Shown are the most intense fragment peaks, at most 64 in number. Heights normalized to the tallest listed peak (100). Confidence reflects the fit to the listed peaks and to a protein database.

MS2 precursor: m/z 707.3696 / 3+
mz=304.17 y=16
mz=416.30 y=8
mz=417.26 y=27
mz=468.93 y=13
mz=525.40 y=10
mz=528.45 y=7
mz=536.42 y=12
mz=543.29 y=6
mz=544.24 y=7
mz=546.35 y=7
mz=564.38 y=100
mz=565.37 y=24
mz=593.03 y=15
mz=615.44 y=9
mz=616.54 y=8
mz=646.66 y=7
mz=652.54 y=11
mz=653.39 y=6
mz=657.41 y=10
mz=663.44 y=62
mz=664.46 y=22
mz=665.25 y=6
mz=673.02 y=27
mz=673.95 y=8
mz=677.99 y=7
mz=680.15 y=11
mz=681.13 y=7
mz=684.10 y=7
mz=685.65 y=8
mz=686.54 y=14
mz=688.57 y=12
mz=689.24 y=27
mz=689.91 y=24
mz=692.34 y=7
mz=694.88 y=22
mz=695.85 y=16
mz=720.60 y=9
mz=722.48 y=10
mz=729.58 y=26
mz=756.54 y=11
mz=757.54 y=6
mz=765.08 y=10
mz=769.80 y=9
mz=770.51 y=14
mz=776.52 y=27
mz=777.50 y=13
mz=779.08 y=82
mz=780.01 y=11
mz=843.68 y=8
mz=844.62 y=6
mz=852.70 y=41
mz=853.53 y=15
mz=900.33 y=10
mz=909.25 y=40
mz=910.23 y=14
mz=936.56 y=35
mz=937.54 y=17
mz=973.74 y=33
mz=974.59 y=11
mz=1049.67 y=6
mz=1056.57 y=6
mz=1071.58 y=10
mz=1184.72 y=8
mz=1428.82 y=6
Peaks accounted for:
304.17  y2
417.26  y3
564.38  y4
663.44  y5
776.52  y6
936.56  y7
468.93  y7++
1049.67  y8
525.40  y8++
416.30  b4
544.24  b5
657.41  b6
756.54  b7
1071.58  b10
536.42  b10++
1184.72  b11
593.03  b11++
673.02  b12++
729.58  b13++
779.08  b14++
852.70  b15++
909.25  b16++
973.74  b17++
546.35  y4-H2O
720.60  b13-H2O++
843.68  b15-H2O++
565.37  y4 13C
664.46  y5 13C
757.54  b7 13C
777.50  y6 13C
937.54  y7 13C
Best hit: KTEGQIVEDALC[Carbamidomethyl]LVFLER (99%)
PTMs: carbamidomethylation on C12
Theoretical neutral mass: 2119.0983 Da
Precursor mass error: -5.4 ppm
Matched intensity: 67%
Bonds covered: 12 of 17
From protein: Uncharacterized protein (CHLRE_07g345500v5, A0A2K3DKY9)
Protein positions: 189-206
Species: Chlamydomonas reinhardtii
Observed mass: 2119.087 Da

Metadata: Sample origin: Chlamydomonas reinhardtii. Recorded for this sample: run type: fraction series; strain: UTEX 2337 (cell wall-less); material: whole cells; extract: nuclear extract (CelLytic PN kit); method: size exclusion fractionation (BioSep-SEC-s4000), Orbitrap Fusion; fraction: 34. Digested with trypsin. Low-resolution MS/MS; allow 0.5 m/z on fragment masses.